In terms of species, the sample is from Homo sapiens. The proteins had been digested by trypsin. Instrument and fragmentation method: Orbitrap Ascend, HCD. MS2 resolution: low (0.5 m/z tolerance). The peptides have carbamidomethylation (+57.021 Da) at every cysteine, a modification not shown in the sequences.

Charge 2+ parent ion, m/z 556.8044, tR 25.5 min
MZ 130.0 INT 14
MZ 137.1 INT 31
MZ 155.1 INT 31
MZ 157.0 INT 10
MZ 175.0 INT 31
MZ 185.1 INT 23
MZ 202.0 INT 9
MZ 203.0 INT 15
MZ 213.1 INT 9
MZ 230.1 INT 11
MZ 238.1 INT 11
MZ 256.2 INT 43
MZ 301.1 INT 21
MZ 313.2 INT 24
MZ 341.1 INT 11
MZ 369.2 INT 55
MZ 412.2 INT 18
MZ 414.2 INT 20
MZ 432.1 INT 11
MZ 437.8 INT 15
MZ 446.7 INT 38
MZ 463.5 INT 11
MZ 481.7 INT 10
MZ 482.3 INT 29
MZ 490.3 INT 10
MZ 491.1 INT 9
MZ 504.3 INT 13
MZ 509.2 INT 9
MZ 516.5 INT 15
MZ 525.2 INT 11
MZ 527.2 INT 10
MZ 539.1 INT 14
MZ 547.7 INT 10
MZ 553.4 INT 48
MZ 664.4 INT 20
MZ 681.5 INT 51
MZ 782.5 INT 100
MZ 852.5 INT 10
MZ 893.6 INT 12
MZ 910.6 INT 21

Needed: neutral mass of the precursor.
First m/z − 1.00728, then × 2: 1111.594 Da.

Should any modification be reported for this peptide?
Yes, specifically a heavy SILAC label on K10.

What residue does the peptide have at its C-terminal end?
K, lysine.

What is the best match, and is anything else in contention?
1) DSQTQAILTK[Label:13C(6)15N(2)], probability 0.99

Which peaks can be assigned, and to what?
  155.1 y1
  256.2 y2
  369.2 y3
  482.3 y4
  553.4 y5
  681.5 y6
  341.1 y6 2+
  782.5 y7
  910.6 y8
  203.0 b2
  432.1 b4
  137.1 y1-H2O
  238.1 y2-H2O
  664.4 y6-NH3
  185.1 b2-H2O
  313.2 b3-H2O
  414.2 b4-H2O
  175.0 a2
  547.7 p-H2O 2+

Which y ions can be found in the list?
y1, y2, y3, y4, y5, y6, y7 and y8.

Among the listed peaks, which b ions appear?
b2 and b4.